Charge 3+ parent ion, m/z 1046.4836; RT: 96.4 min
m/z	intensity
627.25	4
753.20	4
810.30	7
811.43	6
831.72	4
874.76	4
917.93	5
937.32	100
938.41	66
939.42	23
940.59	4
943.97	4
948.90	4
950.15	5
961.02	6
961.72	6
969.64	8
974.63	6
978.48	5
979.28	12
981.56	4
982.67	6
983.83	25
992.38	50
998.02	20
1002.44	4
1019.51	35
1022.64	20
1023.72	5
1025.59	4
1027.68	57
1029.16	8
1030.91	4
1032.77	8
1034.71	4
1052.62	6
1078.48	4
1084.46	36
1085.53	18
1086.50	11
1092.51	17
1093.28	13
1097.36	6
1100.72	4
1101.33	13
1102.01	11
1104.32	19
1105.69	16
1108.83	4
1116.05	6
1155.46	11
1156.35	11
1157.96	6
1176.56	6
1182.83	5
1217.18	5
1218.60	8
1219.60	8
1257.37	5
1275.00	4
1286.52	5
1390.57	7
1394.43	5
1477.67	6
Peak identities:
* 753.20 = y6
* 937.32 = y8
* 1084.46 = y9
* 1155.46 = y10
* 1286.52 = y11
* 874.76 = y15^2+
* 627.25 = b4
* 1104.32 = b8
* 1218.60 = b9
* 992.38 = b16^2+
* 1027.68 = b17^2+
* 1101.33 = b18^2+
* 810.30 = b6-H3PO4
* 978.48 = b17-H3PO4^2+
* 938.41 = y8 iso1
* 1085.53 = y9 iso1
* 1219.60 = b9 iso1
Potential peptides:
1) (tmt)-IGLNNS(ph)PVNGNSSC(cam)QMAFPSSQSLYR (strong)
Calculated mass: 3136.4310 Da | Error: -0.7 ppm | Matched intensity: 51% | Species: Homo sapiens | Neutral mass: 3136.429 Da

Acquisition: Species: Homo sapiens. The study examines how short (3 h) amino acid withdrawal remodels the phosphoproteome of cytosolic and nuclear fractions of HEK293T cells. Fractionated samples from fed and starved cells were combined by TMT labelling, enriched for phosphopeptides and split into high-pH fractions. Sample details: strain: HEK293T; material: cells; extract: phosphopeptide enrichment (Fe-NTA); fraction: 1. Proteins were proteolysed with trypsin. Instrument: Orbitrap Fusion Lumos; fragmentation: CID. The fragment scans are low resolution (about ±0.5 m/z).